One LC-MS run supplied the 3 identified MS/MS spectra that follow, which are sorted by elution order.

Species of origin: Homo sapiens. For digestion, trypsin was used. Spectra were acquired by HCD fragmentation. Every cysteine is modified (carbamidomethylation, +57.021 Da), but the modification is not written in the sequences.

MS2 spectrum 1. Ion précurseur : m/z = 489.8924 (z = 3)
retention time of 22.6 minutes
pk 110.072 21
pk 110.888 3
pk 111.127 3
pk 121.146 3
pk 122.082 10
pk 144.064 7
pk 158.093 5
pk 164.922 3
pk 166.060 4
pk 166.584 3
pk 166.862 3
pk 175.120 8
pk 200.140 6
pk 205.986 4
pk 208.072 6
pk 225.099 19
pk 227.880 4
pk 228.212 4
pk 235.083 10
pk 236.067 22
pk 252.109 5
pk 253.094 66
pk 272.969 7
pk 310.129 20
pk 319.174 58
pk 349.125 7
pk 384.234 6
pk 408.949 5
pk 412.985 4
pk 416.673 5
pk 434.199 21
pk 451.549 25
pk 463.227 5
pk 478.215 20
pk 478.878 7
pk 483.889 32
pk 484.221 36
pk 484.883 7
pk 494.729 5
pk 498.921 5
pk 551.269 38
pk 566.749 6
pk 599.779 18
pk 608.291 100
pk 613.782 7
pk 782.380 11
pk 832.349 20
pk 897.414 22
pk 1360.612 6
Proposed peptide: DHNIRPGEDDGSR (prob. 99%)
Monoisotopic mass: 1466.6498 Da | Precursor neutral mass: 1466.655 Da
Fragment matches:
m/z 175.120: y1
m/z 319.174: y3
m/z 434.199: y4
m/z 832.349: y8
m/z 416.673: y8²⁺
m/z 494.729: y9²⁺
m/z 551.269: y10²⁺
m/z 608.291: y11²⁺
m/z 451.549: y12³⁺
m/z 253.094: b2
m/z 158.093: y1-NH3
m/z 599.779: y11-NH3²⁺
m/z 235.083: b2-H2O
m/z 349.125: b3-H2O
m/z 225.099: a2
m/z 483.889: precursor-H2O³⁺
m/z 484.221: precursor-NH3³⁺
m/z 252.109: HN internal
m/z 384.234: NIR internal
m/z 110.072: H immonium

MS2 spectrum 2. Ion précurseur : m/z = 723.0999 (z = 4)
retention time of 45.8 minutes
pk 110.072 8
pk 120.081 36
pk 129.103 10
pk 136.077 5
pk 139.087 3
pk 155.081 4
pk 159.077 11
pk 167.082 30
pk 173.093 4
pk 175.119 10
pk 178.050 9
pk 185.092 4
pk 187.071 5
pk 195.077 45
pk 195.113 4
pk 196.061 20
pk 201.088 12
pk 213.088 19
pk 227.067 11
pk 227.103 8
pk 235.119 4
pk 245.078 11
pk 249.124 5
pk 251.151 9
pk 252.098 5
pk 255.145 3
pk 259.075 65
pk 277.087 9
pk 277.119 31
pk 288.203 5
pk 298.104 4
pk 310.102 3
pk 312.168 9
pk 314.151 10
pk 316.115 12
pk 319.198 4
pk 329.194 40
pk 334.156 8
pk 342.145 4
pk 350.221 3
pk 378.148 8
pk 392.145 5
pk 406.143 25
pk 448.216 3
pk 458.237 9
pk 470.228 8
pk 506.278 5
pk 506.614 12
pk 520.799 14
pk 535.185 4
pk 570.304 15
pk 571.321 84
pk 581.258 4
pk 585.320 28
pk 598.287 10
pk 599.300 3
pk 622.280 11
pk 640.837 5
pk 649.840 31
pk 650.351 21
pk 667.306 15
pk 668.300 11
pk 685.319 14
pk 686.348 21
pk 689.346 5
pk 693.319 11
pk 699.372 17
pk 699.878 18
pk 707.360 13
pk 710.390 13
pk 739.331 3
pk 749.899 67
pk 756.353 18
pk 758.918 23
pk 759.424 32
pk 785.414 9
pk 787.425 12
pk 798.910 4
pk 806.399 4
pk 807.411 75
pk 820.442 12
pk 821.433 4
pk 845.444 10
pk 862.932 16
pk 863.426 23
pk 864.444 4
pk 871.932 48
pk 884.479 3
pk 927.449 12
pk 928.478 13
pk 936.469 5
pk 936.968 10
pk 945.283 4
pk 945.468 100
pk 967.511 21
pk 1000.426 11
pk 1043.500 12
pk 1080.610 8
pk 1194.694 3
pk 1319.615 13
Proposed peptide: (ac)-IGEEQSAEDAEDGPPELLFIHGGHTAK (prob. 90%)
Monoisotopic mass: 2888.3464 Da | Precursor neutral mass: 2888.370 Da
Fragment matches:
m/z 319.198: y3
m/z 570.304: y6
m/z 707.360: y7
m/z 820.442: y8
m/z 967.511: y9
m/z 710.390: y13²⁺
m/z 758.918: y14²⁺
m/z 506.278: y14³⁺
m/z 787.425: y15²⁺
m/z 129.103: y1-H2O
m/z 689.346: y7-H2O
m/z 936.469: y18-NH3²⁺
m/z 195.113: b2-H2O
m/z 581.258: b5-H2O
m/z 739.331: b7-H2O
m/z 110.072: H immonium
m/z 120.081: F immonium
m/z 759.424: y14²⁺+i
m/z 936.968: y18-NH3²⁺+i

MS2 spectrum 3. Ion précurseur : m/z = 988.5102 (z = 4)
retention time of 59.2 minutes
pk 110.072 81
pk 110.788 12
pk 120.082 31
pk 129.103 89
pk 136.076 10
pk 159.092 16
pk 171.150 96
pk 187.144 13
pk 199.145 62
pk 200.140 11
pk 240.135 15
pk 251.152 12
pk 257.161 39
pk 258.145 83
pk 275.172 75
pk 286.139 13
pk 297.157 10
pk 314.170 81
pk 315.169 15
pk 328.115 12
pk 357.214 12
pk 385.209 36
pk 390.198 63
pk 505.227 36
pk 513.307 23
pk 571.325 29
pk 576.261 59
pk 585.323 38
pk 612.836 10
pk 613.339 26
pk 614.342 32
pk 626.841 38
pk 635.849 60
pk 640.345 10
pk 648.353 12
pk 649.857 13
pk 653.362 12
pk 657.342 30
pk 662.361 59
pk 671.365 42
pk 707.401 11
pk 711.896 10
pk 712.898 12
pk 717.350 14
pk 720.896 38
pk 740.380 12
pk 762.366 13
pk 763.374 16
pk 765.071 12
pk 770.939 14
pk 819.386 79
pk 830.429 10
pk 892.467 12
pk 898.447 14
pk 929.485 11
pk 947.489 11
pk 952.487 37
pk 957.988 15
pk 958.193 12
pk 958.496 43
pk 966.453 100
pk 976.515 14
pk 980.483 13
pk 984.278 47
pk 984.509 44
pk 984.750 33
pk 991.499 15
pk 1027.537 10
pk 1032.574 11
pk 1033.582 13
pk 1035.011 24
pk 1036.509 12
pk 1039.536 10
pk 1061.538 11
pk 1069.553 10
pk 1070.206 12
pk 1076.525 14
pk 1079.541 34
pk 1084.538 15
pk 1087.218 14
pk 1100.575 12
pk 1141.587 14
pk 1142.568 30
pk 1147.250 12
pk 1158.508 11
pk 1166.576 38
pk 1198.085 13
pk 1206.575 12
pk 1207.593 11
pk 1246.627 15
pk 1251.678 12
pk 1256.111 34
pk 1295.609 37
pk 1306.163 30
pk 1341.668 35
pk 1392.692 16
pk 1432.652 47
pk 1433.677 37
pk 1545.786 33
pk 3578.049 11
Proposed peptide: VVDAKTIFTGHTAVVEDVSWHLLHESLFGSVADDQK (prob. 99%)
Monoisotopic mass: 3949.9850 Da | Precursor neutral mass: 3950.012 Da
Fragment matches:
m/z 275.172: y2
m/z 390.198: y3
m/z 505.227: y4
m/z 576.261: y5
m/z 762.366: y7
m/z 819.386: y8
m/z 966.453: y9
m/z 1079.541: y10
m/z 1166.576: y11
m/z 1295.609: y12
m/z 1432.652: y13
m/z 898.447: y16²⁺
m/z 991.499: y17²⁺
m/z 1035.011: y18²⁺
m/z 1084.538: y19²⁺
m/z 1206.575: y21²⁺
m/z 1256.111: y22²⁺
m/z 199.145: b2
m/z 314.170: b3
m/z 385.209: b4
m/z 513.307: b5
m/z 614.342: b6
m/z 1032.574: b10
m/z 585.323: b11²⁺
m/z 635.849: b12²⁺
m/z 671.365: b13²⁺
m/z 720.896: b14²⁺
m/z 892.467: b17²⁺
m/z 657.342: b19³⁺
m/z 765.071: b21³⁺
m/z 129.103: y1-H2O
m/z 257.161: y2-H2O
m/z 258.145: y2-NH3
m/z 1061.538: y10-H2O
m/z 1198.085: y21-NH3²⁺
m/z 626.841: b12-H2O²⁺
m/z 662.361: b13-H2O²⁺
m/z 711.896: b14-H2O²⁺
m/z 976.515: b19-H2O²⁺
m/z 1069.553: b20-H2O²⁺
m/z 1251.678: b23-NH3²⁺
m/z 171.150: a2
m/z 357.214: a4
m/z 200.140: AK internal
m/z 251.152: HL internal
m/z 286.139: VDA internal
m/z 315.169: DAK internal
m/z 110.072: H immonium
m/z 120.082: F immonium
m/z 159.092: W immonium
m/z 1033.582: b10+i